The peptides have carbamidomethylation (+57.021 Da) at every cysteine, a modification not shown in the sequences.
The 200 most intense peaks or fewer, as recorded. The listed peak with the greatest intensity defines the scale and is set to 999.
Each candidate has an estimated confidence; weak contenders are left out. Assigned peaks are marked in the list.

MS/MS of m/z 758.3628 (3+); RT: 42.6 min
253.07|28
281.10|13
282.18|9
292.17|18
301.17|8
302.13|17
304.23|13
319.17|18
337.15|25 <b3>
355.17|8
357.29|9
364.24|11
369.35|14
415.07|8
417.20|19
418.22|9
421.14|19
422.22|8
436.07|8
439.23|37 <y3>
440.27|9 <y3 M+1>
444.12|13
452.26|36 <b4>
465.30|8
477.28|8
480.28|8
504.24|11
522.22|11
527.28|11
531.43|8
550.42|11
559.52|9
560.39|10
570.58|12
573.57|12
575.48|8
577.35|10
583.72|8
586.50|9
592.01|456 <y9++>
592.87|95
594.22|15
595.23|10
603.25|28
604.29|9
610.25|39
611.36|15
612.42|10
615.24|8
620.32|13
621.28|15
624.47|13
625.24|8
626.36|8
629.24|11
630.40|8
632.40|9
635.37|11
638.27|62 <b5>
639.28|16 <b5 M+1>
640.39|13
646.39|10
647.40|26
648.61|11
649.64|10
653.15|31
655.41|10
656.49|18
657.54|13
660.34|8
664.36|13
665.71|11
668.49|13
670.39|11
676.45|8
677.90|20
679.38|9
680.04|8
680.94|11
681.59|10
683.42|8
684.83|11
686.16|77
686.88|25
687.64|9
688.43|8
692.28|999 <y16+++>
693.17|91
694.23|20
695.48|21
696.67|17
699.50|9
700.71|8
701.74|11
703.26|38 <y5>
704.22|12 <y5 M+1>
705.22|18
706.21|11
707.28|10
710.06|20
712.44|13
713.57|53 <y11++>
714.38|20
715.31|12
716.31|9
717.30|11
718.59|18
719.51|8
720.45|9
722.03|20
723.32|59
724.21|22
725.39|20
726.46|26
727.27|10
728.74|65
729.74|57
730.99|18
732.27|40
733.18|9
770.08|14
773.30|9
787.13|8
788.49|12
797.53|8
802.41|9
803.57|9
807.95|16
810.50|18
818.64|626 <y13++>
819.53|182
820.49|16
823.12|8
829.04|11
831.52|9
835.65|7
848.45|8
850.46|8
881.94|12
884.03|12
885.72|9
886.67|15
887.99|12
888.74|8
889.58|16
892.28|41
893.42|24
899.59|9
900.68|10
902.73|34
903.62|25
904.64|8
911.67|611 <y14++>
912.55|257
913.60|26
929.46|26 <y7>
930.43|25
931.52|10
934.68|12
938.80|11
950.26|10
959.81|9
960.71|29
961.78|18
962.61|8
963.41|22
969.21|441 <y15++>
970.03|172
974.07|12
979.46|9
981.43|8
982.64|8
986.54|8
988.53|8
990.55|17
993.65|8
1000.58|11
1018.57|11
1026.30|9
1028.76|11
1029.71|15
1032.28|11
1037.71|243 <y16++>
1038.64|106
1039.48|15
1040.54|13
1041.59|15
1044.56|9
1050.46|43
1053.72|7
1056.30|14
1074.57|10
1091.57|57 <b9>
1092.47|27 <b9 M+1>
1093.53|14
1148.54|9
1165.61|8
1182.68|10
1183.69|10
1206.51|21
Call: AQHDWPLNEPRPETYYTR
Probability: 0.99
Mods: none | Chemical formula: C102H145N29O31 | Calculated mass: 2272.0661 Da | Error: +0.2 ppm | Explained intensity: 52% | Cleavages seen: 9 of 17 | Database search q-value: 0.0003 | Protein match: Prostaglandin F2alpha synthase (TCDM_00059, V5BT91) | Organism: Trypanosoma cruzi | Order not shown by the fragments: A1-Q2, P6-L7, N8-E9, P10-R11, P12-E13, T14-Y15, Y16-R18

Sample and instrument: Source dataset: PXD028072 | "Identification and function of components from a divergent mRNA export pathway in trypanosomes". The biological source of the sample is Trypanosoma cruzi Dm28c. Recorded for this sample: strain: Dm28c; genotype: wild type. The enzyme used for digestion was trypsin. Note that the instrument was LTQ Orbitrap XL ETD. Fragments were measured at unit resolution, so match them within 0.5 m/z.